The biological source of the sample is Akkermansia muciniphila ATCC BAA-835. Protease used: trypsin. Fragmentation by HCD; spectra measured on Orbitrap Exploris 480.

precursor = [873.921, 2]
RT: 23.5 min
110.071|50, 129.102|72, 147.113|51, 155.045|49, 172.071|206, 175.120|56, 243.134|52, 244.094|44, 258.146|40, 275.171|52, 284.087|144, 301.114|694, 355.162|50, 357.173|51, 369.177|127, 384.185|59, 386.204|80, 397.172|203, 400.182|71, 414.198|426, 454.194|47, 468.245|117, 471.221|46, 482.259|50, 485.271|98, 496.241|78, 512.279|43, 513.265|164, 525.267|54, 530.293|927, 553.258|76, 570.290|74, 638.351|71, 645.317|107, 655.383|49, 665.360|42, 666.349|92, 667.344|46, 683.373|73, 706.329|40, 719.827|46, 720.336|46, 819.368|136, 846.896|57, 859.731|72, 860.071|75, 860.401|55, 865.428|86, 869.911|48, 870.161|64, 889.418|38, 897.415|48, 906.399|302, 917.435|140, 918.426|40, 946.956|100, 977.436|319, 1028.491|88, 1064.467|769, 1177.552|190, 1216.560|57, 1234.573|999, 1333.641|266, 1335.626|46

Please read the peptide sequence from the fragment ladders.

Charge 2+ and m/z 873.921 put the neutral mass of the precursor at 1745.827 Da.

y ions, from the C-terminus, starting at water plus a proton (19.018):
y1 147.113: +128.095 = K
y2 275.171: +128.058 = Q
y 530.293: +255.122 = residues left unassigned
y 645.317: +115.024 = D
y 819.368: +174.051 = a gap, perhaps A + C, or S + S
y 906.399: +87.031 = S
y 977.436: +71.037 = A
y 1064.467: +87.031 = S
y 1177.552: +113.085 = L/I
y 1234.573: +57.021 = G
y 1333.641: +99.068 = V
Step from the last y ion to MH+: 413.19 = residues left unassigned

From a start of one proton (1.007), the b ions read from the N-terminal end:
b2 172.071: +171.064 = a gap, perhaps G + N
b3 301.114: +129.043 = E
b4 414.198: +113.084 = L/I
b5 513.265: +99.067 = V
b6 570.290: +57.025 = G
b7 683.373: +113.083 = L/I

Result: <gap 171.064>ELVGLSAS<gap 174.051>D<gap 255.122>QK, incomplete where a mass is shown. Mass does not tell L from I, so L stands for either.

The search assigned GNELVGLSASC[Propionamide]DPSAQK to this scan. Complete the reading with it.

171.064 Da is GN, whose residues add up to 171.064.
174.051 Da is C[Propionamide], whose residues add up to 174.046.
255.122 Da is PSA, whose residues add up to 255.122.
The whole peptide comes to 1745.825 Da, against 1745.827 measured.

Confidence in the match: 90%
Annotated peaks: {"y1-H2O": 129.102, "y1": 147.113, "b2-NH3": 155.045, "b2": 172.071, "EL internal": 243.134, "NE internal": 244.094, "y2-NH3": 258.146, "y2": 275.171, "b3-NH3": 284.087, "b3": 301.114, "PSAQ internal": 384.185, "a4": 386.204, "b4-NH3": 397.172, "b4": 414.198, "a5": 485.271, "b5-NH3": 496.241, "y5-H2O": 512.279, "b5": 513.265, "y5": 530.293, "b6-NH3": 553.258, "b6": 570.290, "y6": 645.317, "b7-H2O": 665.360, "b7-NH3": 666.349, "b7": 683.373, "y7": 819.368, "y8": 906.399, "y9": 977.436, "y10": 1064.467, "y11": 1177.552, "y12-H2O": 1216.560, "y12": 1234.573, "y13": 1333.641}